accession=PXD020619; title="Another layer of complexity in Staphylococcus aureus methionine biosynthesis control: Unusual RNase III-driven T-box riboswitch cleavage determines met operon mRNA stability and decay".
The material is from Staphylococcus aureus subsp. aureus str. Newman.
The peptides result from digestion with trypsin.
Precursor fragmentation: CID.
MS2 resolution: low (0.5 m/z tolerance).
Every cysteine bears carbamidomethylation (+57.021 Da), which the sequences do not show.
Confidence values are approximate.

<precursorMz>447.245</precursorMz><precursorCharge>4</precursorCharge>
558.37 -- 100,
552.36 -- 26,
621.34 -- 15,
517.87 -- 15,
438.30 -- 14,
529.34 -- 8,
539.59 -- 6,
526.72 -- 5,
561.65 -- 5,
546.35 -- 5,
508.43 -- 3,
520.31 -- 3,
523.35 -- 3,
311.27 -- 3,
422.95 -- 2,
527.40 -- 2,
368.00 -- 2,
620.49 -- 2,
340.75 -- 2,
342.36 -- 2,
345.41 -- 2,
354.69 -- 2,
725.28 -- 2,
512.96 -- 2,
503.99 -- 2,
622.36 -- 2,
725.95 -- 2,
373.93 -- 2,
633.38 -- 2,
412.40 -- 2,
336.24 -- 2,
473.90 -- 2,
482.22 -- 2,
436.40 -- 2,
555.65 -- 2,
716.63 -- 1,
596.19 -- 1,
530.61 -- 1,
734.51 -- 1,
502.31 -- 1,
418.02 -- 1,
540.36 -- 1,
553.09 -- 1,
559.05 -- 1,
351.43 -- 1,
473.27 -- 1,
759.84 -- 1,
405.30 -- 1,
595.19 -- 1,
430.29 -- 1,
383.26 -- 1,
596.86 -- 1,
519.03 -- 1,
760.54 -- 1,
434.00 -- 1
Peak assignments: 438.30: a4 | 517.87: b9-H2O++ | 520.31: y4 | 526.72: b9++ | 552.36: y14-H2O+++ | 558.37: y14+++ | 621.34: y5 | 622.36: y5 M+1
First choice: ISK(+8)EELDQTLTDLHK(+8)
Certainty: 99%
Modifications: a heavy SILAC label on K3 and a heavy SILAC label on K15
Molecular formula: C64[13C]12H128N16[15N]4O28
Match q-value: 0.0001
Protein's organism: Staphylococcus aureus
Observed mass: 1784.951 Da
Order taken from the database: S2-T9, D12-K15